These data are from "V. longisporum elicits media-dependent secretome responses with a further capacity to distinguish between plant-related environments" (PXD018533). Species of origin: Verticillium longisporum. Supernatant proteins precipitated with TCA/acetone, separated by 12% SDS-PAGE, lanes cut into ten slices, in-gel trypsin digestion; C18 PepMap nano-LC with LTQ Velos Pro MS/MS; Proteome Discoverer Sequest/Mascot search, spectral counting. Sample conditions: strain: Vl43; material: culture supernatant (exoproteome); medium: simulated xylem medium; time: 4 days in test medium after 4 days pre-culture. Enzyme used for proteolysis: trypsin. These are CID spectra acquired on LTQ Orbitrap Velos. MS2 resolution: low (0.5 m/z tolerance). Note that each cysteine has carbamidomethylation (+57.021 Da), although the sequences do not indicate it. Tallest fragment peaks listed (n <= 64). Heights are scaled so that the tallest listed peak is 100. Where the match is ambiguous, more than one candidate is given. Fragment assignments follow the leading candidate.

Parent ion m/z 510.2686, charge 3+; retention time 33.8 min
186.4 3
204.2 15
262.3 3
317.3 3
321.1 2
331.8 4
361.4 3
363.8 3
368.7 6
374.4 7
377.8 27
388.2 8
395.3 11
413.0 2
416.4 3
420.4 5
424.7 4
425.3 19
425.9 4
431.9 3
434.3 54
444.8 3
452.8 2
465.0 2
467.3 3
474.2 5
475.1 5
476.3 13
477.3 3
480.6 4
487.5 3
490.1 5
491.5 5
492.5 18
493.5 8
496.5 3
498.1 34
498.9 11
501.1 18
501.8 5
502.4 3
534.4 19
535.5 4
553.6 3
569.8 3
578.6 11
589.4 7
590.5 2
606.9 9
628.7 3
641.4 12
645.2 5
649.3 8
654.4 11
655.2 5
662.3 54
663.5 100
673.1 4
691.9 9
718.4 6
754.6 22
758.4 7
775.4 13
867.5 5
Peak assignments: 204.2 is y2 +GK; 317.3 is y3 +I; 374.4 is y4 +G; 534.4 is y5 +C; 662.3 is y6 +Q; 775.4 is y7 +L; 444.8 is y8²⁺ +L; 641.4 is b6; 754.6 is b7 +L; 377.8 is b7²⁺; 867.5 is b8 +L; 434.3 is b8²⁺; 498.1 is b9²⁺ +Q; 578.6 is b10²⁺ +C; 606.9 is b11²⁺ +G; 663.5 is b12²⁺ +I; 691.9 is b13²⁺ +G; 425.3 is b8-H2O²⁺; 654.4 is b12-H2O²⁺; 535.5 is y5 13C
Possible sequences:
- NRDPSALLQCGIGK | near certain, 99%
Calculated mass: 1527.7828 Da; Intensity explained: 65%; Bond coverage: 8 of 13; Measured neutral mass: 1527.784 Da